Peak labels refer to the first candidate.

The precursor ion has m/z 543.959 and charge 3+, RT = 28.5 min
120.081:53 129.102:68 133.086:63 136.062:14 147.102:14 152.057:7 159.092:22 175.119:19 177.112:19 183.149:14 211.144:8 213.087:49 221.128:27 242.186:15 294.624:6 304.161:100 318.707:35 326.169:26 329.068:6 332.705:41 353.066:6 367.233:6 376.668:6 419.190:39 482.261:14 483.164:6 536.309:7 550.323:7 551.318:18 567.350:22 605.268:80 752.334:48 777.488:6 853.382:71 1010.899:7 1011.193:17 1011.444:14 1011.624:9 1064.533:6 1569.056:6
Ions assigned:
175.119: y1
304.161: y2
419.190: y3
605.268: y4
752.334: y5
376.668: y5++
853.382: y6
242.186: b2
567.350: b5
332.705: b6++
777.488: b7
294.624: y4-NH3++
550.323: b5-NH3
183.149: int. LP-CO
211.144: int. LP
213.087: int. PD
326.169: int. PDL
536.309: int. PDLPI
120.081: Imm-F
159.092: Imm-W
Top candidate: LKPDLPITFWDER - confident, 98%
PTMs: none; Formula: C77H116N18O21; Explained intensity: 64%; Bond coverage: 9 of 12; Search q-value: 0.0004

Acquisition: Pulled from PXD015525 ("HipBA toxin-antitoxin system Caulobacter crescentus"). Derived from Caulobacter vibrioides NA1000. Sample conditions: strain: NA1000; material: cells; genotype: wild type; time: exponential phase; medium: PYE; extract: SCX fraction, IMAC phosphopeptide enrichment. Protease used: trypsin. The instrument in this experiment was Q Exactive; ions were fragmented by HCD.